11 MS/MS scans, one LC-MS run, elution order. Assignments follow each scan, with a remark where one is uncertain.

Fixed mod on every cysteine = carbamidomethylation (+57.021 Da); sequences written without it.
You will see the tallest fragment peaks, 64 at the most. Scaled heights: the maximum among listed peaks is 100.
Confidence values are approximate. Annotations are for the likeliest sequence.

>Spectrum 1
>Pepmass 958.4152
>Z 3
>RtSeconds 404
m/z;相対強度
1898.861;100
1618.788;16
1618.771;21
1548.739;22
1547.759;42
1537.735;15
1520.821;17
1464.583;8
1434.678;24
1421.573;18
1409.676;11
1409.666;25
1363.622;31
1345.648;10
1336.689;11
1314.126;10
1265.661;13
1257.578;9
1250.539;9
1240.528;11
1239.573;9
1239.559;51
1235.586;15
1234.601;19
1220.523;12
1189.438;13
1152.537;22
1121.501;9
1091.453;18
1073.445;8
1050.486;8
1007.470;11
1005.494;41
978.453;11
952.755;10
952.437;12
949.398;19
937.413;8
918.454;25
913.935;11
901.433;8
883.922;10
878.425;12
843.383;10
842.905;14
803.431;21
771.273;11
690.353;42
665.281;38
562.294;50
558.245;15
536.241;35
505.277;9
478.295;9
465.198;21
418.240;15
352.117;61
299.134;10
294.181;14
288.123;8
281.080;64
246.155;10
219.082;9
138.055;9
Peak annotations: y2 at 246.155, b4-H3PO4 at 299.134, y4 at 418.240, y5 at 505.277, b7-H3PO4 at 558.245, y6 at 562.294, y7 at 690.353, y8 at 803.431, y16²⁺ at 842.905, y17²⁺ at 878.425, y9-NH3 at 901.433, y18²⁺ at 913.935, y9 at 918.454, b10-H3PO4 at 949.398, precursor-NH3³⁺ at 952.755, y19²⁺ at 978.453, y10 at 1005.494, b12-H3PO4 at 1091.453, y11 at 1152.537, b12 at 1189.438, y12 at 1239.559, y14 at 1409.666, b14 at 1464.583, y15 at 1537.735
Leading candidate: S[Phospho]ASASTADFEAAFQGLSM[Oxidation]SDIQGSTAAR
Match probability: 30%
Could also be: SASAS[Phospho]TADFEAAFQGLSM[Oxidation]SDIQGSTAAR (prob. 30%); SAS[Phospho]ASTADFEAAFQGLSM[Oxidation]SDIQGSTAAR (prob. 25%); SASAST[Phospho]ADFEAAFQGLSM[Oxidation]SDIQGSTAAR (prob. 10%)
The site of the modification is ambiguous.

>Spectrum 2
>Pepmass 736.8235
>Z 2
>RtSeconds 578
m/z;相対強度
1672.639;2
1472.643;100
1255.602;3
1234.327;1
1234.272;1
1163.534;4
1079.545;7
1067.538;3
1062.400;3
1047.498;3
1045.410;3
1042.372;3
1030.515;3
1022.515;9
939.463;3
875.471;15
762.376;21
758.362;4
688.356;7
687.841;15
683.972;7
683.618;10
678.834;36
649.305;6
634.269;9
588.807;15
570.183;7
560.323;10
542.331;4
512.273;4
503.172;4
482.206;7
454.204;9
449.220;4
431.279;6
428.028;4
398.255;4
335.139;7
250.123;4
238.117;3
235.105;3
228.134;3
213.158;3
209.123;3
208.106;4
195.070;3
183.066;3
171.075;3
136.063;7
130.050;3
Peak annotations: b1 at 130.050, y3 at 431.279, y4 at 560.323, y10²⁺ at 588.807, precursor-H3PO4²⁺ at 687.841, y6 at 762.376, y7 at 875.471, y8 at 1022.515, b9 at 1042.372, y9 at 1079.545, precursor at 1472.643
Leading candidate: [Acetyl]-SS[Phospho]PGFLSDEQRK
Match probability: 75%
Could also be: [Acetyl]-S[Phospho]SPGFLSDEQRK (prob. 25%)
The site of the modification is ambiguous.

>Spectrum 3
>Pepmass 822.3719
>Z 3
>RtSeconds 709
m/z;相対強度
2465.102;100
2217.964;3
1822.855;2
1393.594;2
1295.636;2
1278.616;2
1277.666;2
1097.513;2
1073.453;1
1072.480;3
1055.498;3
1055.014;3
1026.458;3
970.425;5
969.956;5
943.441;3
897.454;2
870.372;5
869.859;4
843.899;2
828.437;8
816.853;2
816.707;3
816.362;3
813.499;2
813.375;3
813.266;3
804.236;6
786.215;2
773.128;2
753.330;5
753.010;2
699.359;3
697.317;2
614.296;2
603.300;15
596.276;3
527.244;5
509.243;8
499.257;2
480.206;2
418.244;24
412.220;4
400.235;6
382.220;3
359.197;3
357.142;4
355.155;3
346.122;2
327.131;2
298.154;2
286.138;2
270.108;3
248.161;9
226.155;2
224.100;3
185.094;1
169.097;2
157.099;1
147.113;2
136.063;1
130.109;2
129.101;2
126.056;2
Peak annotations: y1-H2O at 129.101, y1 at 147.113, a2 at 157.099, b2 at 185.094, b3-H2O at 224.100, y2 at 248.161, int(PGD) at 270.108, int(DGL) at 286.138, int(PGDG) at 327.131, int(TDE) at 346.122, b4 at 357.142, y3-H2O at 359.197, b6-H2O at 509.243, b6 at 527.244, b7-H2O at 596.276, y5 at 603.300, y12²⁺ at 697.317, y13-NH3²⁺ at 753.330, precursor-H2O³⁺ at 816.362, precursor-NH3³⁺ at 816.707, y7 at 828.437, y15²⁺ at 869.859, y8-H3PO4 at 897.454, b10 at 943.441, y18²⁺ at 1026.458, b11 at 1072.480, y12-H3PO4 at 1295.636, b21 at 2217.964, precursor at 2465.102
Leading candidate: SPGDGLSLTDEPAETS[Phospho]PKPEETK
Match probability: 90%
Could also be: SPGDGLSLTDEPAET[Phospho]SPKPEETK (prob. 5%)
The site of the modification is ambiguous.
Modified residues: phosphorylation on S16
Backbone bonds with an ion: 11 of 22

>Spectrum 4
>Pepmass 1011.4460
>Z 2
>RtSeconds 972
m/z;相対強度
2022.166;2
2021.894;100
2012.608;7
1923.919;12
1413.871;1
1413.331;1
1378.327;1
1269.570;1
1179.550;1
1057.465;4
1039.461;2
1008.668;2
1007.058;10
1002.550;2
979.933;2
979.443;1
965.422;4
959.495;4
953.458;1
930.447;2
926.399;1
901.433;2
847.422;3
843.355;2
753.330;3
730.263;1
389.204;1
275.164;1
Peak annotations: b5 at 730.263, y6 at 753.330, b6 at 843.355, b8-H3PO4 at 959.495, y8 at 965.422, precursor-CH4SO²⁺ at 979.443, b8-H2O at 1039.461, b8 at 1057.465, y10 at 1179.550, b10 at 1269.570, precursor at 2021.894
Leading candidate: RYS[Phospho]QDITLPDTM[Oxidation]TEQK
Match probability: 85%
Could also be: -
Modified residues: phosphorylation on S3 and oxidation on M12
Backbone bonds with an ion: 4 of 15

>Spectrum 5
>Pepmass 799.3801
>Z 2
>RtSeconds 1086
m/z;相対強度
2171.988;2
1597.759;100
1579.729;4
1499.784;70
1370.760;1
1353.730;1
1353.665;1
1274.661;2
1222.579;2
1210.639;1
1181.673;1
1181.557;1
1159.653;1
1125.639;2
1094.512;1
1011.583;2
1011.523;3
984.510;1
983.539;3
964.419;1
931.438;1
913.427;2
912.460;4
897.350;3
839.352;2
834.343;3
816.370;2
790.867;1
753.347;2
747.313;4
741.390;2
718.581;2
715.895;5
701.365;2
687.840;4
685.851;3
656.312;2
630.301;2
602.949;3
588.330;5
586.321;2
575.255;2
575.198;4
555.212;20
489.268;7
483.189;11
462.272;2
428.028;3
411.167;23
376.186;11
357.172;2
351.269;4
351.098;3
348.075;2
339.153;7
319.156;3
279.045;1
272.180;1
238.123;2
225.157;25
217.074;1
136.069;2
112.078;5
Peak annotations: y3 at 319.156, y4 at 376.186, y5 at 489.268, y6 at 588.330, y14²⁺ at 715.895, precursor-NH3²⁺ at 790.867, b8 at 897.350, b9-H3PO4 at 912.460, b10-H3PO4 at 1011.523, y12 at 1159.653, b11 at 1222.579, y13 at 1274.661, b14-H3PO4 at 1353.665, precursor at 1597.759
Leading candidate: S[Phospho]RDGISSNLVLGGDK
Match probability: 90%
Could also be: -
Modified residues: phosphorylation on S1
Backbone bonds with an ion: 8 of 14

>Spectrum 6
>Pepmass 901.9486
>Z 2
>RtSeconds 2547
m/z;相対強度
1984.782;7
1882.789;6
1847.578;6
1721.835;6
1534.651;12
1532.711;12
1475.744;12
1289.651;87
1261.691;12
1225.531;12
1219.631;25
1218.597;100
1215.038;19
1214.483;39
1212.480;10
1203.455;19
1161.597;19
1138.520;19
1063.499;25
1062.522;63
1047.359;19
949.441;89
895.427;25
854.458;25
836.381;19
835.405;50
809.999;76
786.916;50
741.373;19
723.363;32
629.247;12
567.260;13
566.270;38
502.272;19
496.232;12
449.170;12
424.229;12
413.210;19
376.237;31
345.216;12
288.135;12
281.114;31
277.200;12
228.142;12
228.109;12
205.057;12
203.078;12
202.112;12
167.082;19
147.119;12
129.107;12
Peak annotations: b5-H2O at 496.232, b8-H2O at 723.363, b8 at 741.373, y16²⁺ at 786.916, y8 at 835.405, b9 at 854.458, y9 at 949.441, y10 at 1062.522, y11 at 1161.597, y12 at 1218.597, y13 at 1289.651, y15 at 1475.744
Leading candidate: ETPSVAGVINPGSDGFQK
Match probability: 90%
Could also be: -
Modified residues: none
Backbone bonds with an ion: 8 of 17

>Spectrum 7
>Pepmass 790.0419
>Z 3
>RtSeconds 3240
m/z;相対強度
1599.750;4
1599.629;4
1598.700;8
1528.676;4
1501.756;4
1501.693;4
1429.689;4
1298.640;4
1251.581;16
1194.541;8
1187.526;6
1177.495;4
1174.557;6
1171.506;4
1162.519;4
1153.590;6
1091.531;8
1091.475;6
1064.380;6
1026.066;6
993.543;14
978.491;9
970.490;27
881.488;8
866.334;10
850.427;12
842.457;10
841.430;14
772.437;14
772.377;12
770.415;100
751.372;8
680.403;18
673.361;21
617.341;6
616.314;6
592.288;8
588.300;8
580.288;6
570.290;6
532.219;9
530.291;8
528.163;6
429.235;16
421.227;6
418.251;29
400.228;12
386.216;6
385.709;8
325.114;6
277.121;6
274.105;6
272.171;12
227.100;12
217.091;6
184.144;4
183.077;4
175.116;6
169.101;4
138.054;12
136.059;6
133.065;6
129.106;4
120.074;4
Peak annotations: y1 at 175.116, y2 at 272.171, y8²⁺ at 385.709, y9²⁺ at 421.227, y7 at 673.361, b6-H3PO4 at 680.403, y8 at 770.415, y10 at 970.490, b11-H3PO4 at 1153.590, b10-NH3 at 1177.495, b10 at 1194.541, b13-H3PO4 at 1429.689, y15-H2O at 1501.693, b14 at 1598.700
Leading candidate: VERLS[Phospho]IAESEGFEAPGSVASPR
Match probability: 70%
Could also be: VERLSIAES[Phospho]EGFEAPGSVASPR (prob. 20%)
The site of the modification is ambiguous.

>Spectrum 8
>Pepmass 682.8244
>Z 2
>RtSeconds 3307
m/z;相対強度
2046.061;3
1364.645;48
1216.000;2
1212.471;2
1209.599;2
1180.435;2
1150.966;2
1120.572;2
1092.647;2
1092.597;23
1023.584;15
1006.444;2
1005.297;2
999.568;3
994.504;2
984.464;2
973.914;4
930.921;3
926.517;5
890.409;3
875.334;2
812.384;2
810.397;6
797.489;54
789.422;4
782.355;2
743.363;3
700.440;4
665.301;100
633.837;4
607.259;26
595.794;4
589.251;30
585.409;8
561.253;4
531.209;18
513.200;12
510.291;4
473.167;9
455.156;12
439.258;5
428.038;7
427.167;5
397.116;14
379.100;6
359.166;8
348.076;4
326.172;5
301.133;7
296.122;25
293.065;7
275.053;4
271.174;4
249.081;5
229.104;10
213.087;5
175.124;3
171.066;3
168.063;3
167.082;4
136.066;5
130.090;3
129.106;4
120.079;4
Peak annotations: y2-NH3 at 271.174, int(PDL) at 326.172, int(PDLI) at 439.258, int(PDLIA) at 510.291, y5 at 585.409, y10²⁺ at 595.794, precursor-H3PO4²⁺ at 633.837, y6 at 700.440, y7 at 797.489, y9 at 1023.584, y10-H3PO4 at 1092.597, precursor at 1364.645
Leading candidate: SSS[Phospho]PEPDLIALR
Match probability: 95%
Could also be: -
Modified residues: phosphorylation on S3
Backbone bonds with an ion: 5 of 11

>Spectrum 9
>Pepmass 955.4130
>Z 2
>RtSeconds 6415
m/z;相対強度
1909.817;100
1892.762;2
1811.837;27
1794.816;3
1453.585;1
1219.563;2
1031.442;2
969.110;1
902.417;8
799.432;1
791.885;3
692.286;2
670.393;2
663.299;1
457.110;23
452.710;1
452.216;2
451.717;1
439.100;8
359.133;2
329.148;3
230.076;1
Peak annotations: b2 at 230.076, b3 at 329.148, y5 at 670.393, y13-H3PO4²⁺ at 791.885, y6 at 799.432, precursor at 1909.817
Leading candidate: NDVVES[Phospho]EEEEPEIRR
Match probability: 90%
Could also be: -
Modified residues: phosphorylation on S6
Backbone bonds with an ion: 4 of 14

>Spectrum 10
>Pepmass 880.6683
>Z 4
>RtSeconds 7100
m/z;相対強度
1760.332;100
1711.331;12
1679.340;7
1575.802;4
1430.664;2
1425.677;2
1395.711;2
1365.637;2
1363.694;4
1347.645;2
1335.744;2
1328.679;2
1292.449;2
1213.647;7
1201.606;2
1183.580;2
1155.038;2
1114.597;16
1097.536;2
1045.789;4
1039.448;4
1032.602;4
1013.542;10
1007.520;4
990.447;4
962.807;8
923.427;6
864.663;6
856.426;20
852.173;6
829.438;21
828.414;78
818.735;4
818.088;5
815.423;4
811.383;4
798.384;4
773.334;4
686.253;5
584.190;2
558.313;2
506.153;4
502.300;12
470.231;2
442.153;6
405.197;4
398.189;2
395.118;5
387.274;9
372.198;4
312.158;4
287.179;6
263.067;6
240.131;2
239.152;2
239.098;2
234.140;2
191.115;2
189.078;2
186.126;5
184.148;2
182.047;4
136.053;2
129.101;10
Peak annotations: b2 at 263.067, int(PDV) at 312.158, y10³⁺ at 372.198, y3 at 387.274, b11³⁺ at 405.197, b4-CH4SO at 442.153, y4 at 502.300, b4 at 506.153, b14-NH3²⁺ at 798.384, y7-NH3 at 811.383, y7 at 828.414, b15²⁺ at 856.426, precursor-CH4SO⁴⁺ at 864.663, y26³⁺ at 962.807, y9 at 1013.542, b18-NH3²⁺ at 1039.448, y10 at 1114.597, y11 at 1213.647, y12 at 1328.679, precursor²⁺ at 1760.332
Leading candidate: DM[Oxidation]DQKPLGSPKRENVDST[Phospho]PDVTGKPNDDLVR
Match probability: 50%
Could also be: DM[Oxidation]DQKPLGSPKRENVDS[Phospho]TPDVTGKPNDDLVR (prob. 35%)
The site of the modification is ambiguous.

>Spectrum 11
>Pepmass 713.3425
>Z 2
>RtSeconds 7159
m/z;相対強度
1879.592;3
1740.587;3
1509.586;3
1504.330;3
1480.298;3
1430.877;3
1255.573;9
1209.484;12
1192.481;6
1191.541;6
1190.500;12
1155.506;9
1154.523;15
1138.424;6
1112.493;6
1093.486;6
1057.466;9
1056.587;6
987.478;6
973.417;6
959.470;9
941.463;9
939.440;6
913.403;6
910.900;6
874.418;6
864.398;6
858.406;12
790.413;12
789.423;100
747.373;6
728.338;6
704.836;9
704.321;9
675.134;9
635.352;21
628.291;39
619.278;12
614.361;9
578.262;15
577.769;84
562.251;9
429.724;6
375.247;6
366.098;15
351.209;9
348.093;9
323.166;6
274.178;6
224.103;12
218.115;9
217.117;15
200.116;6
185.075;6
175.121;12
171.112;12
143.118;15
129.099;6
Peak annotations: a2 at 143.118, b2 at 171.112, y1 at 175.121, b4-H2O at 351.209, y8-H3PO4²⁺ at 429.724, y10²⁺ at 577.769, y11-H2O²⁺ at 619.278, y11²⁺ at 628.291, y5 at 635.352, precursor-NH3²⁺ at 704.836, y7 at 789.423, b9-H3PO4 at 790.413, y9 at 1057.466, y10 at 1154.523, y11 at 1255.573
Leading candidate: AVTPTS[Phospho]PGPYTVR
Match probability: 95%
Could also be: -
Modified residues: phosphorylation on S6
Backbone bonds with an ion: 6 of 12

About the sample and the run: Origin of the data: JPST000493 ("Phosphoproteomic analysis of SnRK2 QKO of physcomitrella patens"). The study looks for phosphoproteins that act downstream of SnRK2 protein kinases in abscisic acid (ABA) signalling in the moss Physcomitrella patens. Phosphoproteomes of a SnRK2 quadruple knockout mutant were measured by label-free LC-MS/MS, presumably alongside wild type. Conditions of this sample: organism: Physcomitrella patens. Protein digestion was performed with trypsin. Instrument used: TripleTOF 5600.